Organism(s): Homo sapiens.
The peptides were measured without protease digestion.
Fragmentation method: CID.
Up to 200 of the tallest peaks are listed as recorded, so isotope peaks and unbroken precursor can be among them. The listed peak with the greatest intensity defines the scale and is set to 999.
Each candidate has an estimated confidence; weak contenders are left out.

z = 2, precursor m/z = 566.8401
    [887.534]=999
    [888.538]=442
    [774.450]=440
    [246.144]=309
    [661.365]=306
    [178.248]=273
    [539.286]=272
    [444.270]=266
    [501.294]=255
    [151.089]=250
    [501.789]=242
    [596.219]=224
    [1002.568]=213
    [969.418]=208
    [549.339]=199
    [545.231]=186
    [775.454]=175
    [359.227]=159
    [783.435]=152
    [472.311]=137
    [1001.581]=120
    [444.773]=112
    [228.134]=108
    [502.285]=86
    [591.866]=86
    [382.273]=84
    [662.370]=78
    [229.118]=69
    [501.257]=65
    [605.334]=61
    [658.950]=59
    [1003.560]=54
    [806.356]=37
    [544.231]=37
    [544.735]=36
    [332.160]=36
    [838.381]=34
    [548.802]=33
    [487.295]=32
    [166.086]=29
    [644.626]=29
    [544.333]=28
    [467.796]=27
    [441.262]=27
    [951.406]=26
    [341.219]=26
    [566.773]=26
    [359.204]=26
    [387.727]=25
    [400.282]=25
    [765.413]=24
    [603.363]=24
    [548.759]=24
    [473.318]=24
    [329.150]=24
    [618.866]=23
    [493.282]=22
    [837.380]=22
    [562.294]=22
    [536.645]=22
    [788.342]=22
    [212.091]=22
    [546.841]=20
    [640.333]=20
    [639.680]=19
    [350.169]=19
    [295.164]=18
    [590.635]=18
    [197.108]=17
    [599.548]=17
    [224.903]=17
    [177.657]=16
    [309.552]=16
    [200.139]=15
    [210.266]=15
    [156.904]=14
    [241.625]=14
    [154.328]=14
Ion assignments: 246.144: y2; 359.227: y3; 472.311: y4; 562.294: b4; 661.365: b5; 774.450: b6; 387.727: b6++; 887.534: b7; 444.270: b7++; 1001.581: b8; 501.294: b8++; 228.134: y2-H2O; 229.118: y2-NH3; 341.219: y3-H2O; 444.773: b7++ M+1; 473.318: y4 M+1; 662.370: b5 M+1; 775.454: b6 M+1; 888.538: b7 M+1
Peptide: RYLEVLINL
Match probability: 99%
Close rivals: none found
Theoretical neutral mass: 1131.6652 Da
Intensity explained: 52%
From protein: RNA-binding protein 43 (RBM43, Q6ZSC3)
Neutral mass: 1131.666 Da
Residues the ladder does not order: R1-E4
Probably mixed in: SEYDTPLYF, charge 2, m/z 567.75; its peaks: 166.086: y1; 329.150: y2; 539.286: y4; 596.219: b5; 640.333: y5; 806.356: b7; 969.418: b8